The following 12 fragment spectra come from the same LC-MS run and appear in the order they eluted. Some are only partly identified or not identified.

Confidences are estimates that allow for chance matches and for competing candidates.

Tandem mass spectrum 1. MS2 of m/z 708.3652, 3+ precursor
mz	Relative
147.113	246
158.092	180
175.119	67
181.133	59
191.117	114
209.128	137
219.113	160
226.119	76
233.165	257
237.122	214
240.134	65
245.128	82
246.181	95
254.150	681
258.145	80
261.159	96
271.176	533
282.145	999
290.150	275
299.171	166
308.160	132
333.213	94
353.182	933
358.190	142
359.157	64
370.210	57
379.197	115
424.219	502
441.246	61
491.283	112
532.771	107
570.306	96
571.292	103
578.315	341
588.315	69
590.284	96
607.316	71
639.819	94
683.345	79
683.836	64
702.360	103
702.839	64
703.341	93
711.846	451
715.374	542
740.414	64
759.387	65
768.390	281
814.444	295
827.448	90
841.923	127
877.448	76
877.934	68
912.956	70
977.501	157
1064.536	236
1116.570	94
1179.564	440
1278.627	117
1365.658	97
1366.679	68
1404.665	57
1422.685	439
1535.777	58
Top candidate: no peptide assigned

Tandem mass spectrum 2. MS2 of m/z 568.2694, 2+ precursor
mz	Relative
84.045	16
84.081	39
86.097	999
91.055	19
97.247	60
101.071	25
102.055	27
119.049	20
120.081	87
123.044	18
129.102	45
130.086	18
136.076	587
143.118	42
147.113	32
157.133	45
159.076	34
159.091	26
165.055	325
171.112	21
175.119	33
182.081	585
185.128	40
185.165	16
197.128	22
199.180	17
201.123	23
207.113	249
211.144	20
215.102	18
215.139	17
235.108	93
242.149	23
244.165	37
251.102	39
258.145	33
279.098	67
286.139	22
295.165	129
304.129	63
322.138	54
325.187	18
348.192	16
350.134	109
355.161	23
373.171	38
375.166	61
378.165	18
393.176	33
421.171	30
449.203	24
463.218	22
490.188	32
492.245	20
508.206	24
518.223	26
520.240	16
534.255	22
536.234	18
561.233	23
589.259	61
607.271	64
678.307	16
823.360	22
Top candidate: AYSAVDYALY
Reliability: confident
Elemental formula: C54H74N10O17; Monoisotopic mass: 1134.5233 Da
Identified fragments: 86.097 imm. L/I; 136.076 imm. Y; 143.118 internal-AV-28; 157.133 internal-AL-28; 159.076 internal-SA; 171.112 internal-AV; 182.081 y1; 185.128 internal-AL; 207.113 a2; 215.102 internal-VD; 235.108 b2; 251.102 internal-YS; 258.145 internal-SAV; 279.098 internal-DY; 286.139 internal-AVD; 295.165 y2; 304.129 b3-18; 322.138 b3; 348.192 y3-18; 350.134 internal-DYA; 373.171 internal-SAVD; 375.166 b4-18; 378.165 internal-VDY; 393.176 b4; 449.203 internal-AVDY; 463.218 internal-DYAL; 492.245 b5; 589.259 b6-18; 607.271 b6; 823.360 b8-18

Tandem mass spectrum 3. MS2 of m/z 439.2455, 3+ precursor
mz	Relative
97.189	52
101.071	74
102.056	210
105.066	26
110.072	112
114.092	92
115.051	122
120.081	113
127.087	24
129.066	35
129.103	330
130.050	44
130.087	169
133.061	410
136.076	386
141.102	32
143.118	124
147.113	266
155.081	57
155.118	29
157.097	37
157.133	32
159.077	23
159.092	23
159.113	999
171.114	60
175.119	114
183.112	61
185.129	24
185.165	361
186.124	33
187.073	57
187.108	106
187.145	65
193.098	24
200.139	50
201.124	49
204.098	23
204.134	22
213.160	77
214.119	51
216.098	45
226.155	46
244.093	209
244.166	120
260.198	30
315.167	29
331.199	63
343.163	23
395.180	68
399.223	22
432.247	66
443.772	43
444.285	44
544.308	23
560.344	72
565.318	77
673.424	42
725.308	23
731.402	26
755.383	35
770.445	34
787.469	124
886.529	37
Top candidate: SVGGEVNLKTSPK
Reliability: confident
Elemental formula: C56H98N16O20; Monoisotopic mass: 1314.7143 Da
Identified fragments: 102.056 imm. E; 129.103 y1-18; 130.087 y1-17; 147.113 y1; 157.097 y3-18^2+; 159.113 a2; 187.108 b2; 214.119 internal-VGG; 226.155 y2-18; 244.093 internal-GGE; 244.166 y2; 331.199 y3; 343.163 internal-EVN; 432.247 y4; 443.772 y8^2+; 560.344 y5; 565.318 y11^2+; 673.424 y6; 770.445 y7-17; 787.469 y7; 886.529 y8

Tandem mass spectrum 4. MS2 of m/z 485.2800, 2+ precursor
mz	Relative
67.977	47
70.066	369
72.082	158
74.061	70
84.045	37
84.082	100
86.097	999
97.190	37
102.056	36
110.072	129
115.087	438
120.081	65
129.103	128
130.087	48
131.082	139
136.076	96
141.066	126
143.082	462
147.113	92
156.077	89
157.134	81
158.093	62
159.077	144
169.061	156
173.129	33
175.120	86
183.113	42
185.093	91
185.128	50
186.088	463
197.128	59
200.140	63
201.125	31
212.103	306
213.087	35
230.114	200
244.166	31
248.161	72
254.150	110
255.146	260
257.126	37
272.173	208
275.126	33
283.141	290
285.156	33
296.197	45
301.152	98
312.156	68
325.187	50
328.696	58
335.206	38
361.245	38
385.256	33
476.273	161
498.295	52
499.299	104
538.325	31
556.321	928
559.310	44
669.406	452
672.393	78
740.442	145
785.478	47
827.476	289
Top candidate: AASAIGNIPR
Reliability: confident
Elemental formula: C41H72N14O13; Monoisotopic mass: 968.5403 Da
Identified fragments: 70.066 imm. P; 86.097 imm. L/I; 115.087 a2; 131.082 internal-AS-28; 141.066 internal-AS-18; 143.082 b2; 157.134 internal-AI-28; 158.093 y1-17; 159.077 internal-AS; 175.120 y1; 185.128 internal-AI; 212.103 b3-18; 230.114 b3; 255.146 y2-17; 272.173 y2; 283.141 b4-18; 285.156 internal-IGN; 301.152 b4; 325.187 internal-NIP; 335.206 y6^2+; 385.256 y3; 476.273 precursor-18^2+; 499.299 y4; 556.321 y5; 669.406 y6; 740.442 y7; 827.476 y8

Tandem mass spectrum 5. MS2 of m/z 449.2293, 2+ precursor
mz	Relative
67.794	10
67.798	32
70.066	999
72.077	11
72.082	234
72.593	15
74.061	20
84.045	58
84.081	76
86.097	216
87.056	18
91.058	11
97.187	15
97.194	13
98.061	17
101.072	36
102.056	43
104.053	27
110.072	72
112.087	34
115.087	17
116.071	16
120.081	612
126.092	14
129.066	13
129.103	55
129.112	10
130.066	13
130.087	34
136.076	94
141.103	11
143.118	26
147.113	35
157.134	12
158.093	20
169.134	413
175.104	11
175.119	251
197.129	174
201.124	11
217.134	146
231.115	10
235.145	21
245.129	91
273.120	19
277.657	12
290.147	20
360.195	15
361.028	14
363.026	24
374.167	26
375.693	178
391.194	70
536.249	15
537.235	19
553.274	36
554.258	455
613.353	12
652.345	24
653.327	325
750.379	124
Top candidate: FPVYTN[Deamidated]R
Reliability: confident
Elemental formula: C42H60N10O12; Monoisotopic mass: 896.4392 Da
Identified fragments: 70.066 imm. P; 72.082 imm. V; 74.061 imm. T; 112.087 imm. R-17; 120.081 imm. F; 129.112 imm. R; 136.076 imm. Y; 158.093 y1-17; 169.134 internal-PV-28; 175.119 y1; 197.129 internal-PV; 217.134 a2; 245.129 b2; 273.120 y2-17; 290.147 y2; 360.195 internal-PVY; 374.167 y3-17; 375.693 y6^2+; 391.194 y3; 536.249 y4-18; 537.235 y4-17; 554.258 y4; 653.327 y5; 750.379 y6

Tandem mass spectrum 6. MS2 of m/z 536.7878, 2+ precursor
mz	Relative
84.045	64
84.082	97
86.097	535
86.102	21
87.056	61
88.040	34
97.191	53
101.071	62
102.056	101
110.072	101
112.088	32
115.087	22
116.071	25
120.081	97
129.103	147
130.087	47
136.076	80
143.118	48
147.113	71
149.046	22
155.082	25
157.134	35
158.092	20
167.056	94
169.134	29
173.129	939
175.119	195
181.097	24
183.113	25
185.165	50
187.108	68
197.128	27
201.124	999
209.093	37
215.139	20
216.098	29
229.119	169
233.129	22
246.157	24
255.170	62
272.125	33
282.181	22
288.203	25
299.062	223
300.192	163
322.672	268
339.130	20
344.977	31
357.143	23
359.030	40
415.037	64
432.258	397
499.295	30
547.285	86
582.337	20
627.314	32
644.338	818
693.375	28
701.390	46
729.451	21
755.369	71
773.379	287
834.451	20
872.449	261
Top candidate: SLVEPDGSIR
Reliability: confident
Elemental formula: C45H77N13O17; Monoisotopic mass: 1071.5560 Da
Identified fragments: 84.045 imm. E-18; 86.097 imm. L/I; 88.040 imm. D; 102.056 imm. E; 112.088 imm. R-17; 158.092 y1-17; 173.129 a2; 175.119 y1; 183.113 b2-18; 201.124 b2; 229.119 internal-VE; 282.181 b3-18; 288.203 y2; 300.192 b3; 322.672 y6^2+; 357.143 internal-PDGS; 432.258 y4; 547.285 y5; 627.314 y6-17; 644.338 y6; 755.369 y7-18; 773.379 y7; 872.449 y8

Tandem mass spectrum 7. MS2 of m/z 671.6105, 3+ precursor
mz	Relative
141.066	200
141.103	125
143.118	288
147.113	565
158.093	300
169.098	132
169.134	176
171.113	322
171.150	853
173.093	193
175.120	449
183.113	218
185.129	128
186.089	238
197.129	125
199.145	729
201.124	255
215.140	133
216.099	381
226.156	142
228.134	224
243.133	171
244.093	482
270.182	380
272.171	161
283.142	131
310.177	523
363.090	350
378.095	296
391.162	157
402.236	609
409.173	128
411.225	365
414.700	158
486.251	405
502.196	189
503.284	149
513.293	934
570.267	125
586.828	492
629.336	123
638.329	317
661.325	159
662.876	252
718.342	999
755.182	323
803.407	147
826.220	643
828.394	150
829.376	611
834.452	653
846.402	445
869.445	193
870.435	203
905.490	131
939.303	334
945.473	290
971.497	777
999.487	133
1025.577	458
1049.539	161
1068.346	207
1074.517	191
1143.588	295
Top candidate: NAGSENEALEVQGSYTYK and an iron(III) ion in place of three protons (+52.911 Da), position not fixed by the fragments
Reliability: tentative
Alternatives: NAGSENEAIEVQGSYTYK, carrying an iron(III) ion in place of three protons (+52.911 Da) at an undetermined site - tentative
Identified fragments for the leading candidate: 147.113 y1; 158.093 a2; 186.089 b2; 216.099 internal-AGS; 310.177 y2; 409.173 internal-GSYT; 411.225 y3; 414.700 y7-18^2+; 661.325 y5; 718.342 y6; 755.182 b7; 826.220 b8; 828.394 y7-18; 829.376 y7-17; 846.402 y7; 939.303 b9; 945.473 y8; 1068.346 b10; 1074.517 y9

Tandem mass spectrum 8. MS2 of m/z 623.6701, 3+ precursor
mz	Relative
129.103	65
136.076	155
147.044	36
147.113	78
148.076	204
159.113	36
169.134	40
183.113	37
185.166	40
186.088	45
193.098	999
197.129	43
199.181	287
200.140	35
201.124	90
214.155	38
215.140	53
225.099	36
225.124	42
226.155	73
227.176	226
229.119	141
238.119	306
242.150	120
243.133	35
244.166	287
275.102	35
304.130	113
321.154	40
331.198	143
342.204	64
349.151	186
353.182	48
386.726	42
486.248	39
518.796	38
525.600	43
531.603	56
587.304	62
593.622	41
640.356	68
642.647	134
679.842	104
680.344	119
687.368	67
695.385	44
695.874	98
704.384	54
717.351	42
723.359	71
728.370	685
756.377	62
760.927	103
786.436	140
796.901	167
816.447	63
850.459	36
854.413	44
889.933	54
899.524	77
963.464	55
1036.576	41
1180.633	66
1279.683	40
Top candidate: [Carbamidomethyl]-YQIQVGSHIVEQVSPK
Reliability: leaning
Identified fragments: 129.103 y1-18; 136.076 imm. Y; 147.113 y1; 193.098 a1; 201.124 internal-VE-28; 214.155 internal-QI-28; 225.099 internal-SH; 226.155 y2-18; 229.119 internal-VE; 242.150 internal-QI; 244.166 y2; 321.154 a2; 331.198 y3; 342.204 internal-IVE; 349.151 b2; 518.796 y9^2+; 640.356 y12^2+; 687.368 y6; 695.385 y13-18^2+; 695.874 y13-17^2+; 704.384 y13^2+; 728.370 b6-18; 760.927 y14^2+; 786.436 y7; 816.447 y15-17^2+; 899.524 y8; 1036.576 y9; 1180.633 y11

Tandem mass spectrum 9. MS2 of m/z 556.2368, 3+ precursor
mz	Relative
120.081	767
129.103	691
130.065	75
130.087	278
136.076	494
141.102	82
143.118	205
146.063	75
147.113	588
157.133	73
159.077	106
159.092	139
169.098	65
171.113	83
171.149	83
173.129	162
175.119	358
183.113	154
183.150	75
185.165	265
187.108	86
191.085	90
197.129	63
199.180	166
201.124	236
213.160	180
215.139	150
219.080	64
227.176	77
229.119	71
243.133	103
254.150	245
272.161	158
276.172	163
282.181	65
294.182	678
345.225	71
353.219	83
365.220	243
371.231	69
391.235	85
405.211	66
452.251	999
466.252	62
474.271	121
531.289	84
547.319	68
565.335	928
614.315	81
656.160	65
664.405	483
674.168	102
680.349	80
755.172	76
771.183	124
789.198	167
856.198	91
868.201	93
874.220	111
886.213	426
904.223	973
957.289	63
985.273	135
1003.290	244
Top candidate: MSGGSDDDDVVISAFK, carrying an aluminium ion in place of three protons (+23.958 Da) at an undetermined site
Reliability: fairly confident
Identified fragments: 120.081 imm. F; 129.103 y1-18; 130.087 y1-17; 147.113 y1; 159.077 internal-SA; 173.129 internal-IS-28; 183.113 y3^2+; 185.165 internal-VI-28; 191.085 a2; 201.124 internal-IS; 213.160 internal-VI; 219.080 b2; 254.150 internal-ISA-18; 272.161 internal-ISA; 276.172 y2-18; 294.182 y2; 365.220 y3; 371.231 internal-VISA; 452.251 y4; 547.319 y5-18; 565.335 y5; 656.160 b7-18; 664.405 y6; 674.168 b7; 771.183 b8-18; 789.198 b8; 886.213 b9-18; 904.223 b9; 985.273 b10-18; 1003.290 b10

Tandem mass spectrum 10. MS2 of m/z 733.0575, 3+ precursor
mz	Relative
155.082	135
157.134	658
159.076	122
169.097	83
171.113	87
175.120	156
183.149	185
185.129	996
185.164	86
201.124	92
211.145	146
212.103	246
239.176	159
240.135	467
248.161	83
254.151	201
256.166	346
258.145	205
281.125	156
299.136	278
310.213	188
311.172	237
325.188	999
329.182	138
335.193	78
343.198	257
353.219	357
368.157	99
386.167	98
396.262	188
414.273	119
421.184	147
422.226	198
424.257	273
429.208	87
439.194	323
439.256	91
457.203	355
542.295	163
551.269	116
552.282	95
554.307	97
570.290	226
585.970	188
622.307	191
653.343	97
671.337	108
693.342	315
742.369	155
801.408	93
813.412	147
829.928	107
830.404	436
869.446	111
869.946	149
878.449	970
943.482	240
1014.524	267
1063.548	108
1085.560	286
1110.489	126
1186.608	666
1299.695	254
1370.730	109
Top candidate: ALASVPGGSSAITAALHAAESSTK
Reliability: confident
Elemental formula: C93H157N27O34; Monoisotopic mass: 2196.1386 Da
Identified fragments: 155.082 internal-PG; 157.134 a2; 159.076 internal-AS; 185.129 b2; 212.103 internal-PGG; 240.135 internal-ASV-18; 248.161 y2; 254.151 internal-VPG; 256.166 b3; 258.145 internal-ASV; 299.136 internal-PGGS; 311.172 internal-VPGG; 325.188 b4-18; 335.193 y3; 343.198 b4; 386.167 internal-PGGSS; 422.226 y4; 424.257 b5-18; 457.203 internal-PGGSSA; 551.269 y5; 622.307 y6; 693.342 y7; 801.408 y17^2+; 829.928 y18^2+; 830.404 y8; 869.446 y19-18^2+; 869.946 y19-18^2+ M+1; 878.449 y19^2+; 943.482 y9; 1014.524 y10; 1085.560 y11; 1186.608 y12; 1299.695 y13; 1370.730 y14

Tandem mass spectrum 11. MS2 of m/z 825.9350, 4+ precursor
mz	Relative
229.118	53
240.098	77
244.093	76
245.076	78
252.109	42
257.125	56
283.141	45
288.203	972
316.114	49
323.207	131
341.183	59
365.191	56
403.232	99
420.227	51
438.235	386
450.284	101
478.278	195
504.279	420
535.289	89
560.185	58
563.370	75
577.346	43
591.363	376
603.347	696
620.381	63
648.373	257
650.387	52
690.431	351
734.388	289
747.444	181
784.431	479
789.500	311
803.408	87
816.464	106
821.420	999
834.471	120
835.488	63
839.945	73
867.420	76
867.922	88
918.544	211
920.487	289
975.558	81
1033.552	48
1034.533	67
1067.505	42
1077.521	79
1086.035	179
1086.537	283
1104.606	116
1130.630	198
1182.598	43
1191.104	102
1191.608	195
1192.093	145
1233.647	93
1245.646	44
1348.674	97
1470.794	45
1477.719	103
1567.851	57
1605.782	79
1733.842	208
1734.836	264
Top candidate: LINHIVVEGEEDEQQPPKDPLVSMVTDLR
Reliability: confident
Elemental formula: C143H234N38O49S; Monoisotopic mass: 3299.6708 Da
Identified fragments: 229.118 internal-VE; 245.076 internal-ED; 252.109 internal-NH; 257.125 internal-QQ; 288.203 y2; 316.114 internal-EGE; 323.207 b3-18; 341.183 internal-PKD; 365.191 internal-INH; 403.232 y3; 438.235 internal-PPKD; 450.284 a4; 478.278 b4; 504.279 y4; 535.289 internal-PPKDP; 563.370 a5; 591.363 b5; 603.347 y5; 648.373 internal-PPKDPL; 650.387 internal-PKDPLV; 690.431 b6; 734.388 y6; 784.431 y14^2+; 789.500 b7; 803.408 y7-18; 821.420 y7; 839.945 y15-17^2+; 867.420 b15^2+; 867.922 b15^2+ M+1; 918.544 b8; 920.487 y8; 975.558 b9; 1034.533 y18^2+; 1077.521 b19-17^2+; 1086.035 b19^2+; 1086.537 b19^2+ M+1; 1104.606 b10; 1130.630 y10; 1182.598 b21-17^2+; 1191.104 b21^2+; 1191.608 b21^2+ M+1; 1233.647 b11; 1245.646 y11; 1348.674 b12; 1470.794 y13; 1477.719 b13; 1567.851 y14; 1605.782 b14; 1733.842 b15; 1734.836 b15 M+1

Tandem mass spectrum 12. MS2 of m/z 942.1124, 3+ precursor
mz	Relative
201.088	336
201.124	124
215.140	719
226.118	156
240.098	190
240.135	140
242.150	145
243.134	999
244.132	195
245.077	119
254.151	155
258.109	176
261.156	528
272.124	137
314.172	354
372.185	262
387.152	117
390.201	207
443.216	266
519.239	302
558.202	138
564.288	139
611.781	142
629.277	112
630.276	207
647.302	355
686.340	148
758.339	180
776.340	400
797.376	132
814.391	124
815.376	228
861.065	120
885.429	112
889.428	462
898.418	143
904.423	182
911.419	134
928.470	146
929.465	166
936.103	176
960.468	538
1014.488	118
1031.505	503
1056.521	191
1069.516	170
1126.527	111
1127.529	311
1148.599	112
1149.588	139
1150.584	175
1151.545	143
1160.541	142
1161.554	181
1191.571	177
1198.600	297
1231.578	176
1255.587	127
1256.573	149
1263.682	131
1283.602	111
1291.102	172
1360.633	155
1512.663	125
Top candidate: LEAEKDELQAALEEAEAALEQEENK with an aluminium ion in place of three protons (+23.958 Da); the site is not settled
Reliability: fairly confident
Identified fragments: 201.088 internal-EA; 215.140 a2; 240.098 internal-EQ-18; 242.150 internal-LQ; 243.134 b2; 244.132 y2-17; 245.077 internal-DE; 258.109 internal-EQ; 261.156 y2; 272.124 internal-AEA; 314.172 b3; 372.185 y3-18; 387.152 internal-EQE; 390.201 y3; 443.216 b4; 519.239 y4; 564.288 b10^2+; 629.277 y5-18; 630.276 y5-17; 647.302 y5; 686.340 b6; 758.339 y6-18; 776.340 y6; 797.376 b14^2+; 815.376 b7; 889.428 y7; 911.419 b8-17; 928.470 b8; 936.103 precursor-18^3+; 960.468 y8; 1014.488 y9-17; 1031.505 y9; 1056.521 b9; 1160.541 y10; 1161.554 y10 M+1; 1191.571 y21^2+; 1198.600 b11; 1231.578 y11; 1360.633 y12

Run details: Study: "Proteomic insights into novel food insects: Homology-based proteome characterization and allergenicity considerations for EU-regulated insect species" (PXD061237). Recorded for this sample: material: dried whole insect powder. Enzyme used for proteolysis: trypsin. Acquisition instrument: Q Exactive HF.